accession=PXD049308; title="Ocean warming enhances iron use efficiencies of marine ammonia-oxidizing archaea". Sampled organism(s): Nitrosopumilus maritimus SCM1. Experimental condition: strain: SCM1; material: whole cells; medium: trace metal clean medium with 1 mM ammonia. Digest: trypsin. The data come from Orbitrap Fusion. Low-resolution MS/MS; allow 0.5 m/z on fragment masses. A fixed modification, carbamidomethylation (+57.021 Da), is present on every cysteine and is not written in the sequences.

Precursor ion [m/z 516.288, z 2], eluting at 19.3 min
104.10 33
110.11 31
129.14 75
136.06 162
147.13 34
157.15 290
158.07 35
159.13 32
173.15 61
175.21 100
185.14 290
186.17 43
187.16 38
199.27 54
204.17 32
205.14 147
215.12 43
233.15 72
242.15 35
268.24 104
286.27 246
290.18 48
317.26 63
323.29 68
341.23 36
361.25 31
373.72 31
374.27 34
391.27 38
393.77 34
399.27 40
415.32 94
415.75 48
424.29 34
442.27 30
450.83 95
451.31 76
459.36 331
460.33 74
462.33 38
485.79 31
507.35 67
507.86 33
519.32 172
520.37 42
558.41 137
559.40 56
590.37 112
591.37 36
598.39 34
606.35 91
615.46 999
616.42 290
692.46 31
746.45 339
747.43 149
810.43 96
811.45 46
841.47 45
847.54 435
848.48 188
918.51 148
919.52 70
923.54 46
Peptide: LATMGVGNLR
Conf.: 99%
Modified residues: none; Molecular formula: C43H78N14O13S; Calculated mass: 1030.5593 Da; Intensity explained: 68%; Backbone bonds with an ion: 7 of 9; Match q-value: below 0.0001; Source protein: UBA/THIF-type NAD/FAD binding protein (Nmar_1548, A9A4Z0); Position in protein: 142-151; Organism: Nitrosopumilus maritimus; Measured neutral mass: 1030.561 Da
Fragment ions:
| m/z | ion |
|---|---|
| 615.46 | y6 |
| 847.54 | y8 |
| 746.45 | y7 |
| 459.36 | y4 |
| 185.14 | b2 |
| 157.15 | y1-H2O or a2 |
| 616.42 | y6 isotope |
| 286.27 | b3 |
| 848.48 | y8 isotope |
| 747.43 | y7 isotope |
| 918.51 | y9 |
| 558.41 | y5 |
| 268.24 | b3-H2O |
| 175.21 | y1 |
| 450.83 | y9-H2O^2+ |
| 415.32 | y8-H2O^2+ |
| 460.33 | y4 isotope |
| 919.52 | y9 isotope |
| 507.35 | prec-H2O^2+ |
| 559.40 | y5 isotope |
| 399.27 | b4-H2O |
| 598.39 | y6-NH3 |
| 424.29 | y8^2+ |
| 104.10 | Imm-M |
| 442.27 | y4-NH3 |